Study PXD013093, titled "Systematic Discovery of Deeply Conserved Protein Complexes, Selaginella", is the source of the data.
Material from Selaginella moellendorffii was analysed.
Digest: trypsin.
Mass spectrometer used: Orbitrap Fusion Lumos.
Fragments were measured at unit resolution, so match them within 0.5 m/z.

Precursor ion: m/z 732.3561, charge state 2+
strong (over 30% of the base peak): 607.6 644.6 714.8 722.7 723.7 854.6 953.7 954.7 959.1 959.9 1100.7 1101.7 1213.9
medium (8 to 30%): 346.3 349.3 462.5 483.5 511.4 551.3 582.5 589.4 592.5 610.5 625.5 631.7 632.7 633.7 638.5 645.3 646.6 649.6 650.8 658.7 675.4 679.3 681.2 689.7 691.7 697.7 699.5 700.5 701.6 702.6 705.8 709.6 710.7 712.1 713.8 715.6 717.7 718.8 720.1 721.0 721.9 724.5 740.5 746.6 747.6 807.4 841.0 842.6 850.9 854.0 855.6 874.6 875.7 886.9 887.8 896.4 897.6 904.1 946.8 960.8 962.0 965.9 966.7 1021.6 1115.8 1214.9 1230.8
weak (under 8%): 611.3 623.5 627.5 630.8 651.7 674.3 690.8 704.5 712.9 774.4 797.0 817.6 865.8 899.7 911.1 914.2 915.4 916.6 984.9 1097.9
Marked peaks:
349.3,y3+ +DSK
462.5,y4+ +I
625.5,y5+ +Y
740.5,y6+ +D
854.6,y7+ +N
953.7,y8+ +V
1100.7,y9+ +F
1213.9,y10+ +L
607.6,y10++
511.4,b4+
610.5,b5+ +V
1115.8,b9+
1230.8,b10+ +D
346.3,b3-H2O+
592.5,b5-H2O+
483.5,a4+
582.5,a5+
723.7,prec-H2O++
855.6,y7+ 13C
954.7,y8+ 13C
1101.7,y9+ 13C
1214.9,y10+ 13C
ID: YSLFVNDYIDSK [99%]
Molecular formula: C68H98N14O22
Explained intensity: 34%